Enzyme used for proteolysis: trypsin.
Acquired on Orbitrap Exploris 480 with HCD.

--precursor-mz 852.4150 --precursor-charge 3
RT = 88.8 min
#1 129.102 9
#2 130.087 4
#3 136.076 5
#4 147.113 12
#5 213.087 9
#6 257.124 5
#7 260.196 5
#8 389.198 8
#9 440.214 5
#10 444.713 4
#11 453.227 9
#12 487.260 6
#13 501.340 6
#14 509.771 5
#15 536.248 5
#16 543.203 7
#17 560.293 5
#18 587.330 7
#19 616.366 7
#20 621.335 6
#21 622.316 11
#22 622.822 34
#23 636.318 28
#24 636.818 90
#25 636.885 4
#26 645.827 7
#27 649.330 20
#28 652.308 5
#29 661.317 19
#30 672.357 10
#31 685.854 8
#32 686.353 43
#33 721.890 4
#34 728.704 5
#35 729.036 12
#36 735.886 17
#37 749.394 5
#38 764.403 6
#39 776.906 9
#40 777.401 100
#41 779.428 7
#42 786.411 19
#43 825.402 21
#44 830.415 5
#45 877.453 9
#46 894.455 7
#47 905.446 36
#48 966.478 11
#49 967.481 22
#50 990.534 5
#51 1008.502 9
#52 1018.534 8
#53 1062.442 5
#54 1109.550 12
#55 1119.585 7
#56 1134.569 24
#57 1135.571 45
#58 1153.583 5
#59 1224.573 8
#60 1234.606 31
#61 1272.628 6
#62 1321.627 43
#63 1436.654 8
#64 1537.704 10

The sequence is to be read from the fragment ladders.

The precursor has m/z 852.4150 and charge 3+, which gives a neutral mass of 2554.223 Da.

For the y series, read from the C-terminus and start from water plus a proton (19.018):
y1 147.113: +128.095 = K
y2 260.196: +113.083 = L/I
y4 501.340: +241.144 = tentatively L/I + Q, order unknown
y5 616.366: +115.026 = D
y6 779.428: +163.062 = Y
y7 894.455: +115.027 = D
y8 1008.502: +114.047 = N
y9 1109.550: +101.048 = T
y10 1224.573: +115.023 = D
y11 1321.627: +97.054 = P
y12 1436.654: +115.027 = D
y13 1537.704: +101.050 = T
From the final y ion to the whole peptide (MH+): 1017.53 = an unresolved gap

b-ion series, N-terminus onward, starting at 1.007 (a proton):
b(n) 536.248: +535.241 = an unresolved gap
b(n) 649.330: +113.082 = L/I
b(n) 905.446: +256.116 = possibly Q + Q
b(n) 1018.534: +113.088 = L/I
b(n) 1119.585: +101.051 = T
b(n) 1234.606: +115.021 = D

These steps get as far as [gap 535.241]L[gap 256.116]LTDPDTNDYD[gap 241.144]LK, leaving the gaps open. I and L are not distinguished.

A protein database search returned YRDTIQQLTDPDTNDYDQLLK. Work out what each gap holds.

YRDT weighs 535.239, for the gap of 535.241.
QQ weighs 256.117, for the gap of 256.116.
QL weighs 241.143, for the gap of 241.144.
Its calculated mass is 2554.219 Da, and the precursor gives 2554.223.

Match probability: 0.99
Ion assignments:
129.102  y1-H2O
130.087  y1-NH3
136.076  imm. Y
147.113  y1
213.087  internal DP
257.124  internal QQ
260.196  y2
389.198  b6++
444.713  b7-NH3++
453.227  b7++
501.340  y4
509.771  b8++
536.248  b4
543.203  internal PDTND
560.293  b9++
616.366  y5
621.335  a5
649.330  b5
652.308  y11-H2O++
661.317  y11++
779.428  y6
877.453  a7
894.455  y7
905.446  b7
990.534  a8
1008.502  y8
1018.534  b8
1109.550  y9
1119.585  b9
1224.573  y10
1234.606  b10
1321.627  y11
1436.654  y12
1537.704  y13